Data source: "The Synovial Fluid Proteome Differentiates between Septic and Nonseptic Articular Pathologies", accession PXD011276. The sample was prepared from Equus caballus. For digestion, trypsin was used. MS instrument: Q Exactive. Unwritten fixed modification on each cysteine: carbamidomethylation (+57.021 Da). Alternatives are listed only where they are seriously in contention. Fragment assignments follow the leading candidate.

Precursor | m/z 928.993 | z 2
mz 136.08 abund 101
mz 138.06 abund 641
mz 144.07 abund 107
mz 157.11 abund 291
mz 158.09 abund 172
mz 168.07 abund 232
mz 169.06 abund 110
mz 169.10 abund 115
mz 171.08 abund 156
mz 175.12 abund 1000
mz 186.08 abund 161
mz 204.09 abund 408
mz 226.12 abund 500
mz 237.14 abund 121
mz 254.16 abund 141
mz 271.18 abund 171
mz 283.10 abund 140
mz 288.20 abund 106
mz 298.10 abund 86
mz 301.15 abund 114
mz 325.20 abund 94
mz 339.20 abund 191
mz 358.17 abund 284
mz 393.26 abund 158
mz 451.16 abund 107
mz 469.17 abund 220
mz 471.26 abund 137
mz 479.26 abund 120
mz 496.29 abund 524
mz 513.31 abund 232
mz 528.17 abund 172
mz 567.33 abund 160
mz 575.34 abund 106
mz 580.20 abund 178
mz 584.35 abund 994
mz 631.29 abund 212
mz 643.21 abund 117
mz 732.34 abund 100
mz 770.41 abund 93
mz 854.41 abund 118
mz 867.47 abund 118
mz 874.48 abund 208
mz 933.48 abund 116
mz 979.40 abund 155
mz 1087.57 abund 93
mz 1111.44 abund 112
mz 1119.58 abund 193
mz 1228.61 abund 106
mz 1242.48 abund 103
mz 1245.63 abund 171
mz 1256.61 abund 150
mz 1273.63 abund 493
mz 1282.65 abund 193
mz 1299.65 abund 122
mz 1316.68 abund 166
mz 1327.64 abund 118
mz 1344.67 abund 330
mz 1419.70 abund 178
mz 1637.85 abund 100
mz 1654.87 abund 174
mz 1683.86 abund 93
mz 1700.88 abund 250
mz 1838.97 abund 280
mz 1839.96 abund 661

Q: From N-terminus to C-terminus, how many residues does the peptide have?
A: Peptide length = 16 residues.

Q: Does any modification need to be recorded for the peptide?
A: No, none.

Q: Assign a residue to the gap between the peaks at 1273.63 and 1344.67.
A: Observed 71.04, residue mass 71.04, matched to alanine (A).

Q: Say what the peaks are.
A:
| m/z | ion |
|---|---|
| 175.12 | y1 |
| 288.20 | y2 |
| 513.31 | y4 |
| 584.35 | y5 |
| 770.41 | y7 |
| 933.48 | y8 |
| 1119.58 | y10 |
| 1282.65 | y11 |
| 1419.70 | y12 |
| 1700.88 | y15 |
| 254.16 | b2 |
| 325.20 | b3 |
| 575.34 | b5 |
| 1087.57 | b9 |
| 1273.63 | b11 |
| 1344.67 | b12 |
| 157.11 | y1-H2O |
| 158.09 | y1-NH3 |
| 271.18 | y2-NH3 |
| 496.29 | y4-NH3 |
| 567.33 | y5-NH3 |
| 1683.86 | y15-NH3 |
| 237.14 | b2-NH3 |
| 1256.61 | b11-NH3 |
| 1327.64 | b12-NH3 |
| 1316.68 | a12 |
| 169.10 | PA internal |
| 226.12 | PQ internal |
| 339.20 | PQI internal |
| 136.08 | immonium Y |

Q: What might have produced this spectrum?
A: {"RPAIHYSVYGEAPQIR": 0.99}